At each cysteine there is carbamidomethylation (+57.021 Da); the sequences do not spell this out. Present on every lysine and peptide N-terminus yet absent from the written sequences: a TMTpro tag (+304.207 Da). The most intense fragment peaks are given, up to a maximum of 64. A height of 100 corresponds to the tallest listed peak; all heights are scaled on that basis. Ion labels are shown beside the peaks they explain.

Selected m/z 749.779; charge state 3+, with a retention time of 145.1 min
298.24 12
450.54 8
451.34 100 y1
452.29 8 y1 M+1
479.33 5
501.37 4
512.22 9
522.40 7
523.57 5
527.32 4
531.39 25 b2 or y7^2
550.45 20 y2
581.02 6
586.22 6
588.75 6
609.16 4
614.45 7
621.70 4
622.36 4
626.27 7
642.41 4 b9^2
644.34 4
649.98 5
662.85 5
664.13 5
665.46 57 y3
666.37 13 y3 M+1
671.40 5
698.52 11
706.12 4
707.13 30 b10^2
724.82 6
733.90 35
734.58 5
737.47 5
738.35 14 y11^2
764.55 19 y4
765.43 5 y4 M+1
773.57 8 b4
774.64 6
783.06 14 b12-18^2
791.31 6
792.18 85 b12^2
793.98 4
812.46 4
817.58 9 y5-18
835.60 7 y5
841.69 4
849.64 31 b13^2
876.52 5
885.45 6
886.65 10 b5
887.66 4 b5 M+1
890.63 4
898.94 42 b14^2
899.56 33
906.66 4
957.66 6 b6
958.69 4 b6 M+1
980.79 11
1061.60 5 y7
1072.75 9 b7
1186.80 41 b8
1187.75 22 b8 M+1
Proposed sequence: LLLEIADNPEAVDVK, 99%
PTMs: only the fixed ones | Calculated mass: 2246.3019 Da | Share of listed intensity explained: 68% | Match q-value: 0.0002 | Protein match: Serine/threonine-protein phosphatase 6 regulatory ankyrin repeat subunit B (ANKRD44, Q8N8A2) | Residues: 652-666 | Species: Homo sapiens | Precursor neutral mass: 2246.315 Da | Order not shown by the fragments: L1-E4

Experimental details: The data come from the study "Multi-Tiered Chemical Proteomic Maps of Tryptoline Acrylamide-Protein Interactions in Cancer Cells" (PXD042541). Taxonomy: Homo sapiens. The sample: strain: Ramos; material: cells. Protease for the digest: trypsin. Ions fragmented via CID. Fragments were measured at unit resolution, so match them within 0.5 m/z.